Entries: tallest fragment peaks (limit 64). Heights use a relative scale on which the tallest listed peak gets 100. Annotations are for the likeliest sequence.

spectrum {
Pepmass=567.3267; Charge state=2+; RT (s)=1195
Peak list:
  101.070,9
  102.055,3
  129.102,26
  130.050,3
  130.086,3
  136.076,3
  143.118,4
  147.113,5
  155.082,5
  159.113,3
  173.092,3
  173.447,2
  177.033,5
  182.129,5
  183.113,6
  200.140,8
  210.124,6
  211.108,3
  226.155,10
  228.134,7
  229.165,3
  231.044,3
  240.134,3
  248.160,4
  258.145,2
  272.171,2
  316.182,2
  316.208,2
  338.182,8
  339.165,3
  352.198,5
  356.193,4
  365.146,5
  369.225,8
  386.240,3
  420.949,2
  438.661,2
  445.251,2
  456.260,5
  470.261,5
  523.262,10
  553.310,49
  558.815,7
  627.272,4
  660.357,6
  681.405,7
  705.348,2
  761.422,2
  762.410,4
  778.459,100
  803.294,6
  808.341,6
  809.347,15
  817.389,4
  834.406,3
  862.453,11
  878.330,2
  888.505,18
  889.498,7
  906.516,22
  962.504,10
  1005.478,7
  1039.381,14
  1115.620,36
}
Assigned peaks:
y2+ 272.171
y3+ 369.225
y4+ 456.260
y5+ 553.310
y6+ 681.405
y7+ 778.459
y8+ 906.516
b2+ 228.134
b3+ 356.193
y3-NH3+ 352.198
y8-H2O+ 888.505
y8-NH3+ 889.498
y8-NH3++ 445.251
b2-H2O+ 210.124
b2-NH3+ 211.108
b3-H2O+ 338.182
b3-NH3+ 339.165
a1+ 101.070
a2+ 200.140
prec-NH3++ 558.815
internal PK 226.155
ID: QVQPKPSPPR
Confidence: firm
Molecular formula: C50H84N16O14
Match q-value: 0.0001
Taxon: Homo sapiens
Measured neutral mass: 1132.639 Da
Stretches of unproven order: Q1-V2, P9-R10

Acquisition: organism=Homo sapiens. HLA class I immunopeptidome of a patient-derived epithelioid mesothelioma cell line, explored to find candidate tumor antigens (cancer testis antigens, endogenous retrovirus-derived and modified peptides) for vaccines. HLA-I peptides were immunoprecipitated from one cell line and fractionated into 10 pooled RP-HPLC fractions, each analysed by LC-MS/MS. The workflow contained no protease digestion step. Mass spectrometer: Orbitrap Fusion.